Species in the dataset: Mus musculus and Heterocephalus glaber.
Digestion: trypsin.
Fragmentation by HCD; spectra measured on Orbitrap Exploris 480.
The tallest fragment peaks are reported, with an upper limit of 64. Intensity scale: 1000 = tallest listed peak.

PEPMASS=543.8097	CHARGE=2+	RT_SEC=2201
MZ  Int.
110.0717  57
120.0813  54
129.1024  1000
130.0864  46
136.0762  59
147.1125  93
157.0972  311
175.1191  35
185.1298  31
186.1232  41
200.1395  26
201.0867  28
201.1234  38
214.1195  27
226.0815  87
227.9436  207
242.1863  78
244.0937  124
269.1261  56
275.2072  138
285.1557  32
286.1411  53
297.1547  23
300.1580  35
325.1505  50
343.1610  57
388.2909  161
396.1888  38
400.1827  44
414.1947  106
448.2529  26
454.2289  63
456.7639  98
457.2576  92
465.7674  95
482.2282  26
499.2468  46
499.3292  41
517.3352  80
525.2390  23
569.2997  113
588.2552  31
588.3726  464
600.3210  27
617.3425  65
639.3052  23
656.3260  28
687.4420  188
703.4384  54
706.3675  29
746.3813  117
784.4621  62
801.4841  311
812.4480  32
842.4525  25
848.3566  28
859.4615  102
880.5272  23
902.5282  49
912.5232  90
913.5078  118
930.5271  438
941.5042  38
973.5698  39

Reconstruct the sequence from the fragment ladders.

From precursor m/z 543.8097 and charge 2+, the neutral mass comes to 1085.605 Da.

Starting from water plus a proton (19.018), the y series reads from the C-terminus:
y1 147.1125: +128.0947 = K
y2 275.2072: +128.0947 = K
y3 388.2909: +113.0837 = L/I
y4 517.3352: +129.0443 = E
y5 588.3726: +71.0374 = A
y6 687.4420: +99.0694 = V
y7 801.4841: +114.0421 = N
y8 930.5271: +129.0430 = E
Remaining mass between the last y ion and MH+: 156.09 = a mass that would fit R, or G + V

The b series goes from the N-terminus, and its starting value is a proton (1.007):
b 157.0972: +156.0899 = a mass that would fit R, or G + V
b 286.1411: +129.0439 = E
b 400.1827: +114.0416 = N
b 499.2468: +99.0641 = V

From these steps alone: (156.0899 Da)ENVAELKK. L is written for L/I.

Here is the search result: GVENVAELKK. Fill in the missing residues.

156.0899: GV, 156.090 by calculation
Calculated mass 1085.608 Da; observed 1085.605 Da.

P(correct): 0.99
Peaks accounted for: a2 at 129.1024; y1-NH3 at 130.0864; y1 at 147.1125; b2 at 157.0972; int. NV-CO at 186.1232; int. AE at 201.0867; int. NV at 214.1195; int. EN-H2O at 226.0815; int. LK at 242.1863; int. EN at 244.0937; y2 at 275.2072; int. NVA at 285.1557; b3 at 286.1411; int. VAE at 300.1580; int. VEN-H2O at 325.1505; int. VEN at 343.1610; y3 at 388.2909; b4 at 400.1827; y8-H2O++ at 456.7639; y8-NH3++ at 457.2576; y8++ at 465.7674; b5-NH3 at 482.2282; b5 at 499.2468; y4-H2O at 499.3292; y4 at 517.3352; y5 at 588.3726; y6 at 687.4420; y7-NH3 at 784.4621; y7 at 801.4841; y8-H2O at 912.5232; y8-NH3 at 913.5078; y8 at 930.5271